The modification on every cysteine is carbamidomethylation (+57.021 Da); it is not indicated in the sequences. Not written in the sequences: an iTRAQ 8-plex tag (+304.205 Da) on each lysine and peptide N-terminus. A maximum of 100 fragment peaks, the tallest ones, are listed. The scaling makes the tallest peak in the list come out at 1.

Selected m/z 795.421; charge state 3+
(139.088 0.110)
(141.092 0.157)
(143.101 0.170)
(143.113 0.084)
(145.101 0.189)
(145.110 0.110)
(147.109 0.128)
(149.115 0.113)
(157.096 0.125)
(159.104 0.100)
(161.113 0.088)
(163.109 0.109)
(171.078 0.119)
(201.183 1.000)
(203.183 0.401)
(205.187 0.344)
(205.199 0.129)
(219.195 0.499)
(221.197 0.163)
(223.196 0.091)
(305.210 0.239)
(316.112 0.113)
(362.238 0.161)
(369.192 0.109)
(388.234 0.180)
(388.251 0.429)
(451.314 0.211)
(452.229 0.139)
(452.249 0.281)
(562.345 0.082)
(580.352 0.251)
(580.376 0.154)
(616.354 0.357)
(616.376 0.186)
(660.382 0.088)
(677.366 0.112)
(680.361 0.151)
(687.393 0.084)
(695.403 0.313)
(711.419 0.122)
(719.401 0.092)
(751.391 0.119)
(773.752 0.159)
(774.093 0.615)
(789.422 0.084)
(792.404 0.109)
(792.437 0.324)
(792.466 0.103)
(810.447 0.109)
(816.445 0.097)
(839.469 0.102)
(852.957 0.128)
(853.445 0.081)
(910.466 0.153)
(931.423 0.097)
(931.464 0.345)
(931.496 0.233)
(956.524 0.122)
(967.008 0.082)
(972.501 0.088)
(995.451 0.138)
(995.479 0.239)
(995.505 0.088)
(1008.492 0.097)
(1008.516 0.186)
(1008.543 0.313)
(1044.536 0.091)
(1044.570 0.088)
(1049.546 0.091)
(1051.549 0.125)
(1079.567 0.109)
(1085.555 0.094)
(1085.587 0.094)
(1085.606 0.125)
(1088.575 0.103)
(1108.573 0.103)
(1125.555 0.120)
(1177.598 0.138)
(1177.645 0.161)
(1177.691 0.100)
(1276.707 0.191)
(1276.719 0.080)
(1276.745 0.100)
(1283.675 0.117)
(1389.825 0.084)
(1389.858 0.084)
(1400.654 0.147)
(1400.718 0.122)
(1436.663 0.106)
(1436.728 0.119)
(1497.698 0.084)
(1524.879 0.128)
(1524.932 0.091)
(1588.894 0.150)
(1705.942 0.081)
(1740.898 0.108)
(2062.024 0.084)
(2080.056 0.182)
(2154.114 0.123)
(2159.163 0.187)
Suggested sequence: M(+15.99)LDAEDIVGTARPDEK (0.99)
Modified residues: oxidation on M1
Formula: C87[13C]14H170N26[15N]2O35S
Explained intensity: 28%
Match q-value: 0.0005
Protein: Actinin alpha 1 (ACTN1, A0ABI8ADT8)
Location: 230-245
Stretches of unproven order: E5-D6, G9-A11, P13-D14
Matched peaks:
- 305.210: intact tag
- 451.314: y1
- 452.249: b1
- 562.345: y2-H2O
- 580.352: y2
- 677.366: y3-H2O
- 680.361: b3
- 687.393: b4-CH4SO
- 695.403: y10^2
- 751.391: b4
- 774.093: p-CH4SO^3
- 789.422: p-H2O^3
- 792.437: y4
- 816.445: b5-CH4SO
- 852.957: y13^2
- 910.466: y14^2
- 931.464: b6-CH4SO
- 967.008: y15^2
- 995.479: b6
- 1177.645: y8
- 1276.719: y9
- 1389.825: y10
- 1436.728: b11
- 1740.898: b14-CH4SO

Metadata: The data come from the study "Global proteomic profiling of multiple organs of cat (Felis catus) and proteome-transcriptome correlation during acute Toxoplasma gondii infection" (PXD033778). Sample: Felis catus. Sample details: time: 7 days post-infection. Protein cleavage by trypsin. Acquisition instrument: TripleTOF 5600.